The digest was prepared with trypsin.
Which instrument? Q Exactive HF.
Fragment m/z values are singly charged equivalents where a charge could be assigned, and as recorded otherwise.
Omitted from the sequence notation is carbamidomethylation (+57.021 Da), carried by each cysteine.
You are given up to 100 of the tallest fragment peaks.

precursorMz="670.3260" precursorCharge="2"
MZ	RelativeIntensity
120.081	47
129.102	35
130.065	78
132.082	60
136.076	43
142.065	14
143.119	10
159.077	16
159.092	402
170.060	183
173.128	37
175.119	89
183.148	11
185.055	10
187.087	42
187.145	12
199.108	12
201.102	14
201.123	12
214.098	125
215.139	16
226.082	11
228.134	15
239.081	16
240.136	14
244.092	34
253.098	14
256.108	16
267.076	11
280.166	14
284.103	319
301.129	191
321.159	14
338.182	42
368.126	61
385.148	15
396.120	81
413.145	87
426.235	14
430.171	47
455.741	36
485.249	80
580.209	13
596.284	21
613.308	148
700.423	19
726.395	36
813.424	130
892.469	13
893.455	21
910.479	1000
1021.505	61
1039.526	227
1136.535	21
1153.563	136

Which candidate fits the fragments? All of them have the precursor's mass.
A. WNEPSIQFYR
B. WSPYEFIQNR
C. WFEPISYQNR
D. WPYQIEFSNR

(A)

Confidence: 99%
Fragment matches: 910.48 -> y(7), 159.09 -> immonium W, 284.10 -> b(2)-NH3, 1039.53 -> y(8), 301.13 -> b(2), 613.31 -> y(4), 1153.56 -> y(9), 813.42 -> y(6), 175.12 -> y(1), 413.15 -> b(3)-NH3, 485.25 -> y(3), 1021.51 -> y(8)-H2O, 120.08 -> immonium F, 430.17 -> b(3), 136.08 -> immonium Y, 338.18 -> y(2), 173.13 -> internal SI-CO, 726.40 -> y(5), 455.74 -> y(7)²⁺, 244.09 -> internal NE, 596.28 -> y(4)-NH3, 893.46 -> y(7)-NH3, 1136.54 -> y(9)-NH3, 426.24 -> internal PSIQ, 321.16 -> y(2)-NH3, 892.47 -> y(7)-H2O, 201.12 -> internal SI, 226.08 -> internal NE-H2O